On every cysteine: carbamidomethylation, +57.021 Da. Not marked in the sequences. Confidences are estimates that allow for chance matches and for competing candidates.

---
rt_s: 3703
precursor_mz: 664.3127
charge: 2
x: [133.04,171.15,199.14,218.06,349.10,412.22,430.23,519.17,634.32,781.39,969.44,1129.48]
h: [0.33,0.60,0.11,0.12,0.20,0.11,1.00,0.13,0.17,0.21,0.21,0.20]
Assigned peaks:
430.23,y_4
634.32,y_6
781.39,y_7
969.44,y_9
1129.48,y_10
199.14,b_2
412.22,y_4-H2O
171.15,a_2
218.06,int CG
349.10,int CGM
133.04,imm(C(cam))
Rank 1: VVCGMFGFPGEK (prob. 90%)
Modifications: only the fixed ones; Share of listed intensity explained: 96%; Backbone bonds with an ion: 5 of 11; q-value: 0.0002; Observed mass: 1326.611 Da; Residues whose order the peaks leave open: G4-M5, G7-F8, P9-K12

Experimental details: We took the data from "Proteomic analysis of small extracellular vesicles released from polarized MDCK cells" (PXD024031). Sample from Canis lupus familiaris. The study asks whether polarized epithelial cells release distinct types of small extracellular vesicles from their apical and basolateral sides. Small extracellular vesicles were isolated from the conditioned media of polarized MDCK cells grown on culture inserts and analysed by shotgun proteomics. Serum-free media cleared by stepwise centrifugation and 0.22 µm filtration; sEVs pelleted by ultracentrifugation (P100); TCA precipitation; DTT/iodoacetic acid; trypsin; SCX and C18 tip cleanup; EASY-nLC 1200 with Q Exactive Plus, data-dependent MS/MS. Recorded for this sample: strain: MDCK; material: small extracellular vesicles (100,000 g pellet) from conditioned medium; medium: culture medium without fetal bovine serum. The sample was digested using trypsin.